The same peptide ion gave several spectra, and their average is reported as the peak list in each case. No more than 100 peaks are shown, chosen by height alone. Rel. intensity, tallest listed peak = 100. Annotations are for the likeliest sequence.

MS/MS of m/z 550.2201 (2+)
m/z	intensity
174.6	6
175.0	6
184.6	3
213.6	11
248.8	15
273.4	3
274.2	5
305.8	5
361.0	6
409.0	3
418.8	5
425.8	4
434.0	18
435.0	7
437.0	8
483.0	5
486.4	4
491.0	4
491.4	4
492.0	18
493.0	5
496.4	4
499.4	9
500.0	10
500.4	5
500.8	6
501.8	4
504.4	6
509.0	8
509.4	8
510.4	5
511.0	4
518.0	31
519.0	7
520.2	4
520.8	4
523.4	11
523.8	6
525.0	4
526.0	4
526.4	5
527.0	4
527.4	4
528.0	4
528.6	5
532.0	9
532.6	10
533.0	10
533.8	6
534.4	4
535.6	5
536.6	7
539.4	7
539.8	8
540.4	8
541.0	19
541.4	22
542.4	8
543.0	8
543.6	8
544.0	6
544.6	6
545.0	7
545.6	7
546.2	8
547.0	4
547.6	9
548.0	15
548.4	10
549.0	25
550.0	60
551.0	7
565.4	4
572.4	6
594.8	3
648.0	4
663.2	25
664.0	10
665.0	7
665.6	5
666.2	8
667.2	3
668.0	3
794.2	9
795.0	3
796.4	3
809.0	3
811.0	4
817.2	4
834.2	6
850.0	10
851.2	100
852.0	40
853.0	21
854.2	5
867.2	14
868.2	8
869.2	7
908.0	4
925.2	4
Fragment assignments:
y1	175.0
y3	434.0
y5	663.2
y6	794.2
y7	851.2
b2	248.8
b4	437.0
b6	666.2
b8	925.2
y4-NH3	532.0
b5-H2O	533.0
b6-H2O	648.0
parent-H2O++	541.4
y3 M+1	435.0
b6 M+1	667.2
Peptide call: TM[+15.9949]GMNDC[+57.0215]VR
Confidence: almost certain, 99%
Elemental formula: C40H70N14O16S3 | Calculated monoisotopic mass: 1098.4256 Da | Explained intensity: 27% | Bond coverage: 5 of 8 | Order not fixed by the main ion series: T1-M2, N5-D6, C7-V8

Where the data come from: The material is from Danio rerio. The fragmentation method was CID. Low-resolution MS/MS; allow 0.5 m/z on fragment masses.